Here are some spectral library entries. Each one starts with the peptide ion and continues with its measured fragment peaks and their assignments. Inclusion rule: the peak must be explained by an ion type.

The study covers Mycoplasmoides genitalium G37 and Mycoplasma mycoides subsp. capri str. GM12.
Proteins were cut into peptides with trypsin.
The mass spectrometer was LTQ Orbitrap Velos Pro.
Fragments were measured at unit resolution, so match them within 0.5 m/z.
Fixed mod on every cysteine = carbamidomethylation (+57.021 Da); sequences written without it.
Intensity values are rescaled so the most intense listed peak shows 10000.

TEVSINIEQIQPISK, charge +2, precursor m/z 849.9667
1255.7 ... 10000 "b11"
1169.7 ... 9204 "y10"
444.3 ... 8438 "y4"
942.6 ... 6562 "y8"
1127.7 ... 4841 "b10"
1369.8 ... 2939 "y12"
685.5 ... 2803 "y6"
572.3 ... 2798 "y5"
1238.7 ... 2732 "b11-NH3"
813.4 ... 2544 "y7"
1466.0 ... 2451 "b13"
555.3 ... 2408 "y5-NH3"
757.4 ... 2283 "b7"
1109.5 ... 2185 "b10-H2O"
Certainty: 99%